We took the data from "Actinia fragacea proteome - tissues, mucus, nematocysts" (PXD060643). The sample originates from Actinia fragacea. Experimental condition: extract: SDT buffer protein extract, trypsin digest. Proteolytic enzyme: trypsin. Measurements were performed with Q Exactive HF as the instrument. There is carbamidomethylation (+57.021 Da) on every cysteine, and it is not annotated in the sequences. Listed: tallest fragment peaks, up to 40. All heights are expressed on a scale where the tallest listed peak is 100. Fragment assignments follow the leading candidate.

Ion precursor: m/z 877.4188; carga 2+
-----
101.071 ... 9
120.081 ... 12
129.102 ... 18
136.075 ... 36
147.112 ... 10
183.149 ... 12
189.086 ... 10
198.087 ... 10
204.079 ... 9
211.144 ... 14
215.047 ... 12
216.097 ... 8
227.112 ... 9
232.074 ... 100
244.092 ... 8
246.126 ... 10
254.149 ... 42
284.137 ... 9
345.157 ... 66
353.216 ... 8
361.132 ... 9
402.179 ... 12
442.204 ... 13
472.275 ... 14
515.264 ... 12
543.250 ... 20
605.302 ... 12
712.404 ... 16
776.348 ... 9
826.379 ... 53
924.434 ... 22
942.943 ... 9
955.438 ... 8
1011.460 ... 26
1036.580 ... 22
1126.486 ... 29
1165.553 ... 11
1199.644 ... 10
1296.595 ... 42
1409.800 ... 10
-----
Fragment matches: 227.112 [y2 +HA], 284.137 [y3 +G], 442.204 [y5 +SA], 543.250 [y6 +T], 826.379 [y8 +PW], 1011.460 [y11 +GGA], 1126.486 [y12 +D], 1296.595 [y14 +GL], 232.074 [b2 +AC], 345.157 [b3 +I], 515.264 [b5 +IG], 204.079 [a2], 189.086 [internal TS], 198.087 [internal SAG-H2O], 216.097 [internal SAG]
Suggested sequence: ACIIGLDGGAPWTSAGHA
Probability: 0.99
Other contenders: none found
Modifications: only the fixed ones
Theoretical neutral mass: 1752.8254 Da
Precursor mass error: -1.3 ppm
Matched intensity: 54%
Backbone bonds with an ion: 11 of 17
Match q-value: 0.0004
Protein match: Profilin (LOC116295971, A0A6P8HWP0)
Protein positions: 26-43
Termini: one end was not made by the enzyme
Order not shown by the fragments: A1-C2, G8-A10, P11-W12, S14-A15, H17-A18